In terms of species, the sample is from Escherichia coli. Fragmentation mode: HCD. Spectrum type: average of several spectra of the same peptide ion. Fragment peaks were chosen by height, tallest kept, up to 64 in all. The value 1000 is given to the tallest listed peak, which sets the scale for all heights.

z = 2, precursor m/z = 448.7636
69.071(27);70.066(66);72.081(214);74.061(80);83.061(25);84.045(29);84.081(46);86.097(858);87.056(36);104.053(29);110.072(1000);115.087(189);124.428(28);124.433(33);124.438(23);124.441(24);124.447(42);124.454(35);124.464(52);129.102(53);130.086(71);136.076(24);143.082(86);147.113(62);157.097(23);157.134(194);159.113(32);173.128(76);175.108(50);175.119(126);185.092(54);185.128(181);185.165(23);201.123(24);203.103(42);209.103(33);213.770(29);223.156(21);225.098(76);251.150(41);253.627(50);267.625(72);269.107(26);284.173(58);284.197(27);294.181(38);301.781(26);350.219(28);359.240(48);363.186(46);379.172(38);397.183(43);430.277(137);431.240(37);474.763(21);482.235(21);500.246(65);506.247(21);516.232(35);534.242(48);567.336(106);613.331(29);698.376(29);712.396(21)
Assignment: IAVIHSEK
Chance of being right: 0.99
Modifications: none
Share of listed intensity explained: 59%
Bonds covered: 5 of 7
Source protein: Exoribonuclease 2 (rnb, P30850)
Residues: 61-68
Order not fixed by the main ion series: I1-A2, S6-E7
Fragment assignments: {"72.08": "immonium V", "84.05": "immonium E-H2O", "84.08": "immonium K-NH3", "86.10": "immonium L/I", "110.07": "immonium H", "129.10": "y1-H2O", "130.09": "y1-NH3", "147.11": "y1", "157.13": "a2", "185.13": "b2", "223.16": "internal IH-CO", "225.10": "internal HS", "251.15": "internal IH", "284.20": "b3", "350.22": "internal VIH", "363.19": "y3", "482.24": "y4-H2O", "500.25": "y4", "613.33": "y5", "712.40": "y6"}